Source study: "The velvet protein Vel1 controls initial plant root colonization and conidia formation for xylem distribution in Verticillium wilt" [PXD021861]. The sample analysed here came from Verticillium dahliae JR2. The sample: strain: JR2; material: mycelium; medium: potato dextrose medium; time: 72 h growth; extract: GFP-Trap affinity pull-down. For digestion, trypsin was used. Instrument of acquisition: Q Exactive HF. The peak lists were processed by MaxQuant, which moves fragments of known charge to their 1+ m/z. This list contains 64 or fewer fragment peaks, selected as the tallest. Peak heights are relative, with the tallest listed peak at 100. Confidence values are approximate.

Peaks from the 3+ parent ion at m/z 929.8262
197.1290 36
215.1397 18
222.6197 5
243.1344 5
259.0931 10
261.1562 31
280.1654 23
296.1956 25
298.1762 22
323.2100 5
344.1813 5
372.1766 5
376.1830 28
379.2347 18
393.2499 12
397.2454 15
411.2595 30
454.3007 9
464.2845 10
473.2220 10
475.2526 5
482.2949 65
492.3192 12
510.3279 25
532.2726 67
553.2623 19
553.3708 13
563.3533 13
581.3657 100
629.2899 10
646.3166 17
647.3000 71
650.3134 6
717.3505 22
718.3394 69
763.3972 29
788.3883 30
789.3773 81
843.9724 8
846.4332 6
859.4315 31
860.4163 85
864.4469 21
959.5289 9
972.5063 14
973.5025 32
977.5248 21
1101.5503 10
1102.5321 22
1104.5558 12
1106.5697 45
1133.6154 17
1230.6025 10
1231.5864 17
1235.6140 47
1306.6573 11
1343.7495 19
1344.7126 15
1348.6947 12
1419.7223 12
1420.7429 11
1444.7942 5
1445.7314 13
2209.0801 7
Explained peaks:
* 261.1562 = y3 +GGK
* 376.1830 = y4 +D
* 475.2526 = y5 +V
* 532.2726 = y6 +G
* 646.3166 = y7 +N
* 717.3505 = y8 +A
* 788.3883 = y9 +A
* 859.4315 = y10 +A
* 972.5063 = y11 +L
* 1101.5503 = y12 +E
* 1230.6025 = y13 +E
* 1344.7126 = y27(2+)
* 197.1290 = b2 +VP
* 296.1956 = b3 +V
* 397.2454 = b4 +T
* 510.3279 = b5 +L
* 581.3657 = b6 +A
* 1133.6154 = b11
* 1343.7495 = b13 +PI
* 1444.7942 = b14 +T
* 843.9724 = b16(2+) +LE
* 629.2899 = y7-17
* 379.2347 = b4-18
* 492.3192 = b5-18
* 563.3533 = b6-18
* 553.3708 = a6
* 280.1654 = internal PVT-18
* 298.1762 = internal PVT
* 323.2100 = internal PPK
* 344.1813 = internal TLE
* 372.1766 = internal LEE
* 411.2595 = internal PVTL
* 473.2220 = internal TLEE
* 482.2949 = internal PVTLA
* 553.2623 = internal PPKDD
* 650.3134 = internal PPKDDP
What it could be:
  VPVTLAPPKDDPITLEELAAANGVDGGK (0.99)
Modifications: none; Precursor mass error: -4.8 ppm; Share of listed intensity explained: 53%; Bond coverage: 20 of 27; Source protein: Cytochrome b5 heme-binding domain-containing protein (BJF96_g7278, A0A2J8CLS5); Residues: 9-36; Taxon: Verticillium dahliae; Precursor neutral mass: 2786.457 Da; Order not fixed by the main ion series: P7-D11, P12-I13, G26-K28